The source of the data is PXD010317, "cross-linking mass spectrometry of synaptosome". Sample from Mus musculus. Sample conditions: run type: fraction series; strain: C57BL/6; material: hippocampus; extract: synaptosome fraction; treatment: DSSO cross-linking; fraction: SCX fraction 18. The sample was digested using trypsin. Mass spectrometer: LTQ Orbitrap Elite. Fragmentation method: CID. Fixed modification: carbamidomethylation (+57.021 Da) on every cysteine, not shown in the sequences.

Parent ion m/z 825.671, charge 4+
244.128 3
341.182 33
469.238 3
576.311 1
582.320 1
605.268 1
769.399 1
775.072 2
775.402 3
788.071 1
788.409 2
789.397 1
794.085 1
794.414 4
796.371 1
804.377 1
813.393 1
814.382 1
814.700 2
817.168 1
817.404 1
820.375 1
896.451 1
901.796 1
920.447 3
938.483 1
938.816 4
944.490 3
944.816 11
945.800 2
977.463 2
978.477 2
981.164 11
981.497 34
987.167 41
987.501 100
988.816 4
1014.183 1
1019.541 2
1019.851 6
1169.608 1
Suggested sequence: QHQDIPVPRPPGPRPAPPQQEGPPEQQPPQ, 60%
Fragment ions: 987.501 (b(27)+++ isotope), 987.167 (b(27)+++), 341.182 (y(3)), 944.816 (b(26)+++ isotope), 944.490 (b(26)+++), 244.128 (y(2)), 775.402 (b(21)+++ isotope), 920.447 (y(8)), 469.238 (y(4)), 775.072 (b(21)+++), 977.463 (y(9)), 794.085 (b(22)+++), 901.796 (b(25)+++), 605.268 (b(5)-NH3)